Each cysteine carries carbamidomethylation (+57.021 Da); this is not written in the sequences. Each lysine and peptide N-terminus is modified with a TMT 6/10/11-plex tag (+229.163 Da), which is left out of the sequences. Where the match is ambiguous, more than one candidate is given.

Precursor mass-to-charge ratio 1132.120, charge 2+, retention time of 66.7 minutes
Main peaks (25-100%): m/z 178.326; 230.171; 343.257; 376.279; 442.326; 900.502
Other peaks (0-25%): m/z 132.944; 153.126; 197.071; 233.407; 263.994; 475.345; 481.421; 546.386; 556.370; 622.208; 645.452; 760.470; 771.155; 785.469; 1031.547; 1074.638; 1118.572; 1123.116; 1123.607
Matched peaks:
| m/z | ion |
|---|---|
| 376.279 | y1 +K |
| 475.345 | y2 +V |
| 546.386 | y3 +A |
| 645.452 | y4 +V |
| 760.470 | y5 +D |
| 1074.638 | y8 +SQV |
| 343.257 | b1 +L |
| 442.326 | b2 +V |
| 556.370 | b3 +N |
| 785.469 | b5 +TQ |
| 900.502 | b6 +D |
| 1031.547 | b7 +M |
| 1118.572 | b8 +S |
| 1123.116 | prec-H2O(2+) |
| 1123.607 | prec-NH3(2+) |
| 230.171 | tag ion |
Assignment: LVNTQDMSASQVDVAVK
Confidence: high
Other contenders: none in contention
PTMs: only the fixed ones | Chemical formula: C91[13C]8H169N23[15N]2O32S | Calculated mass: 2262.2295 Da | Share of listed intensity explained: 68% | Bonds covered: 13 of 16 | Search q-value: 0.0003 | Order not shown by the fragments: T4-Q5, S10-V12

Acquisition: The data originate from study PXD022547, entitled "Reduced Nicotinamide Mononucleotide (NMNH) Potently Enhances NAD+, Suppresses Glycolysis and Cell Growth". The sample originates from Homo sapiens. Experimental condition: material: cultured cells. Enzymatic digestion was performed using trypsin. Acquired on Orbitrap Fusion Lumos with HCD.